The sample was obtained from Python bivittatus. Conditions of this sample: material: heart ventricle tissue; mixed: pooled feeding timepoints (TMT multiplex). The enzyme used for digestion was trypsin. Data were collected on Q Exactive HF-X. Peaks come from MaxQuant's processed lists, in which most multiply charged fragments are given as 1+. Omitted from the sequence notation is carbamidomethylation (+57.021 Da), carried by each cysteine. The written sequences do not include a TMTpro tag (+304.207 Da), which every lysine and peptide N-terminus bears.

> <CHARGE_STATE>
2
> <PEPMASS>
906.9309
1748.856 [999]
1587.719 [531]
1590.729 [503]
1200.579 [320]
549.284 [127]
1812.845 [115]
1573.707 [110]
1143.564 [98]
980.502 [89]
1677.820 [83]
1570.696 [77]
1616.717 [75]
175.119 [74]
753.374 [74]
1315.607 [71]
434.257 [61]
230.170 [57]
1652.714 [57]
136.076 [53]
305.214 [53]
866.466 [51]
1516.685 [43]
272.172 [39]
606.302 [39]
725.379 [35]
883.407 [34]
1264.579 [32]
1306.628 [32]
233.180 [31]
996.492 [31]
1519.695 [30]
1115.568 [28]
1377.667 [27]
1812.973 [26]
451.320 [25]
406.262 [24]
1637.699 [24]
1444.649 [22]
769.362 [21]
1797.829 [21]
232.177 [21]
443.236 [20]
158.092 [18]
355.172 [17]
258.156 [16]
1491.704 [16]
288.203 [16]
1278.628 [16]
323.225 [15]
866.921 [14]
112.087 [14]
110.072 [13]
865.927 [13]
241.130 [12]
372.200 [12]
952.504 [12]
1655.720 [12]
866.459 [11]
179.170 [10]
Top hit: EDGFLNYYANM(+15.99)R
Posterior probability: 99%
Calculated mass: 1811.8473 Da
Share of listed intensity explained: 35%
Bonds covered: 11 of 11
Observed mass: 1811.847 Da
Order not shown by the fragments: none
Fragment matches:
| m/z | ion |
|---|---|
| 112.087 | immonium R-NH3 |
| 136.076 | immonium Y |
| 158.092 | y1-NH3 |
| 175.119 | y1 |
| 258.156 | y2-CH4SO |
| 305.214 | tag ion |
| 372.200 | y3-CH4SO |
| 406.262 | a1 |
| 434.257 | b1 |
| 443.236 | y4-CH4SO |
| 549.284 | b2 |
| 606.302 | b3 |
| 725.379 | a4 |
| 753.374 | b4 |
| 769.362 | y6-CH4SO |
| 866.459 | b5 |
| 883.407 | y7-CH4SO |
| 952.504 | a6 |
| 980.502 | b6 |
| 996.492 | y8-CH4SO |
| 1115.568 | a7 |
| 1143.564 | b7 |
| 1200.579 | y10-CH4SO |
| 1264.579 | y10 |
| 1278.628 | a8 |
| 1306.628 | b8 |
| 1315.607 | y11-CH4SO |
| 1377.667 | b9 |
| 1491.704 | b10 |
| 1812.845 | parent |